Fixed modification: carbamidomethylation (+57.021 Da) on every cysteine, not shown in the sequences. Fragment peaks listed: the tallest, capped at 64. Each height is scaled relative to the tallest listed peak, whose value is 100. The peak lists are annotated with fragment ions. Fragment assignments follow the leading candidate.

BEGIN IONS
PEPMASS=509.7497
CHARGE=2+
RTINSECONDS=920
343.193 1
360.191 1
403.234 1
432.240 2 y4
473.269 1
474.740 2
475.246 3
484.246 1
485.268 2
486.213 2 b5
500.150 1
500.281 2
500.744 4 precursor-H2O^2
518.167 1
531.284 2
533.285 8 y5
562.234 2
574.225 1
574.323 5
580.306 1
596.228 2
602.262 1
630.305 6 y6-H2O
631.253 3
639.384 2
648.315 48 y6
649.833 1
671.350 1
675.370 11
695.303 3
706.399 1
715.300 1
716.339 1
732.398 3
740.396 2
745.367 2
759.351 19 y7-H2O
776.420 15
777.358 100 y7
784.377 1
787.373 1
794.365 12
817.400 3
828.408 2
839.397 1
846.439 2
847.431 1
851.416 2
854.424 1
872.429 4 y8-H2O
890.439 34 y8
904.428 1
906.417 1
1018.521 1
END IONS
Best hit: GALEDTDGLK 99%
Molecular formula: C42H71N11O18
Calculated monoisotopic mass: 1017.4979 Da
Error: -12.8 ppm
Intensity explained: 67%
Bond coverage: 5 of 9
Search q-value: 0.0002
Protein: Uncharacterized protein (PDIGIT_LOCUS1530, A0A9W4U524)
Position in protein: 153-162
Protein's organism: Periconia digitata
Neutral mass: 1017.485 Da

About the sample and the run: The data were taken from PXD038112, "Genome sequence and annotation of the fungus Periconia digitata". Derived from Periconia digitata. Experimental condition: strain: Y3 (CNCM I-4278); material: mycelium. enzyme=trypsin. The peptides were measured on timsTOF Pro.